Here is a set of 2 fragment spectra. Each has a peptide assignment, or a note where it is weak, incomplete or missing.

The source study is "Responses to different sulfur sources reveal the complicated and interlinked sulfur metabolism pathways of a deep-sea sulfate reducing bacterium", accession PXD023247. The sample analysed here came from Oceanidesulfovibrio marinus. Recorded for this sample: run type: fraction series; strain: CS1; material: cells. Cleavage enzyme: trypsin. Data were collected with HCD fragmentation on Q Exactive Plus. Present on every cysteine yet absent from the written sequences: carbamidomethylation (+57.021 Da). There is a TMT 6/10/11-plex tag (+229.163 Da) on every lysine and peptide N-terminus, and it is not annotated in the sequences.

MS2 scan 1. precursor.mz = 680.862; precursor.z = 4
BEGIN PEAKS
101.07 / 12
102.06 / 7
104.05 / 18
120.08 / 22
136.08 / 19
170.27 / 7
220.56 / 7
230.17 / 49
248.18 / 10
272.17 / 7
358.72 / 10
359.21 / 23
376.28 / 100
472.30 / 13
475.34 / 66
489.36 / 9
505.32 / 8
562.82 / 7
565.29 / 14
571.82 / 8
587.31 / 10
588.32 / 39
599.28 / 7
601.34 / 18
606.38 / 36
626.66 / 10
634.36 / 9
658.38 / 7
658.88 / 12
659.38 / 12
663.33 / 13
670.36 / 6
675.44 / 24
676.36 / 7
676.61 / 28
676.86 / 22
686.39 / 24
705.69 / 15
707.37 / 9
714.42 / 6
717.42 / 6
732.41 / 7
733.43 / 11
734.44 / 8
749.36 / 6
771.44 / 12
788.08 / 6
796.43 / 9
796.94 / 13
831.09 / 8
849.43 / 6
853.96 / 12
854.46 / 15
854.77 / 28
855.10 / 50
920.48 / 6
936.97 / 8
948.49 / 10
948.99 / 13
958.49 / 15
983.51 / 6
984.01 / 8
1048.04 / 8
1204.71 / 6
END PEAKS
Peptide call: none found

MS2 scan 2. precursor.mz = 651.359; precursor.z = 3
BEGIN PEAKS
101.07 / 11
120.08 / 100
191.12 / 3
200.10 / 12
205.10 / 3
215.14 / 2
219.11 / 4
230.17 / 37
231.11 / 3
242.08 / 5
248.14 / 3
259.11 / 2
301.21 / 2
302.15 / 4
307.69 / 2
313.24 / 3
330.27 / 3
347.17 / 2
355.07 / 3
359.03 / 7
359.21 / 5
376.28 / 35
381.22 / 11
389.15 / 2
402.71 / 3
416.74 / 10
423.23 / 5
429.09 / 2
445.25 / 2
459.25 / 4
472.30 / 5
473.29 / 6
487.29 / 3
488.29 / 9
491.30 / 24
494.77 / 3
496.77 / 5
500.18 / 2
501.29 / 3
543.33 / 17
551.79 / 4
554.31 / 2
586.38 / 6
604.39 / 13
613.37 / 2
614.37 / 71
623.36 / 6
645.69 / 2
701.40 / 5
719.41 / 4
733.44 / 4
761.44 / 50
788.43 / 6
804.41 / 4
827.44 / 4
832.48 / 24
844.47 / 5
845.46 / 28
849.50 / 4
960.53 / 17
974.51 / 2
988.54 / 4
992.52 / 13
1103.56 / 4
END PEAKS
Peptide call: ELAAFAQFGS(-h2o)DLDK [55%]; alternatively ELAAFAQFGSD(-h2o)LDK [35%]
The site of the modification is ambiguous.
Taxon: Oceanidesulfovibrio marinus
Fragment assignments (best match): imm. F 120.08, b4 614.37, b5 761.44, intact tag 230.17, y1 376.28, y6 845.46, b6 832.48, y2 491.30, b3 543.33, b7 960.53, y7 992.52, y3 604.39, internal-AQ 200.10, imm. Q 101.07, y2-18 473.29, y5 788.43, y3-18 586.38, b1 359.21, b2 472.30, y4-18 701.40, internal-GS(-h2o)D 242.08, y7^2 496.77, y6^2 423.23, a5 733.44, internal-AF 219.11, y6-18 827.44, y8-18^2 551.79, y4 719.41, y8-17 1103.56, internal-AF-28 191.12, internal-FG 205.10, y7-18 974.51, internal-FGS(-h2o)D 389.15, internal-FAQ 347.17, p-17^3 645.69